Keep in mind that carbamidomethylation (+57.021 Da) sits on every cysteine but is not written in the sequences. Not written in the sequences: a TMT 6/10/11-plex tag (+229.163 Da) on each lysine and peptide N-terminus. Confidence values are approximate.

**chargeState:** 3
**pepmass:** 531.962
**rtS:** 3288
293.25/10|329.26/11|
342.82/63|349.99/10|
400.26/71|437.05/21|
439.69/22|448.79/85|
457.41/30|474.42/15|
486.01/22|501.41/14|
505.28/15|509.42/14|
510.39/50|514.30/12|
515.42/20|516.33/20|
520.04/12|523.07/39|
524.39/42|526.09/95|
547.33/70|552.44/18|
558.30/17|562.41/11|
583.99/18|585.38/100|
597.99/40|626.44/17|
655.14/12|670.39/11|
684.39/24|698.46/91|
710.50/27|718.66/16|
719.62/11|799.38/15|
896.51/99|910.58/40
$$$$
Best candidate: VQQLPDHFGPAR
Confidence: 99%
Modifications: only the fixed ones
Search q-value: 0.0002
Species: Homo sapiens
Peak labels: b1+ = 329.26, y6++ = 342.82, y4+ = 400.26, y8++ = 448.79, b2+ = 457.41, y9++ = 505.28, b7-H2O++ = 515.42, b7++ = 524.39, parent-H2O+++ = 526.09, y5+ = 547.33, b3+ = 585.38, b8++ = 597.99, b9++ = 626.44, y6+ = 684.39, b4+ = 698.46, b11++ = 710.50, y7+ = 799.38, y8+ = 896.51, b6+ = 910.58

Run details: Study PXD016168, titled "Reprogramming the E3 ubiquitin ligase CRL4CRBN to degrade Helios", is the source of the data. Biological source: Homo sapiens. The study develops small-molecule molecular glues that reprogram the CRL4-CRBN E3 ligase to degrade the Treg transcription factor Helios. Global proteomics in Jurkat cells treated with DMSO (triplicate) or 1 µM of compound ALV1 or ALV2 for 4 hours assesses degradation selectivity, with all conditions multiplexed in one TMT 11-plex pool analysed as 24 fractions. Sample details: run type: fraction series; strain: Jurkat; material: cells; health: T-cell acute lymphoblastic leukemia cell line; time: 4 hours; tmt channels: vehicle (DMSO) x3, ALV1 1 µM, ALV2 1 µM; fraction: 15. Proteins were digested with trypsin. Instrument and fragmentation method: Orbitrap Fusion Lumos, CID. Fragment tolerance: 0.5 m/z.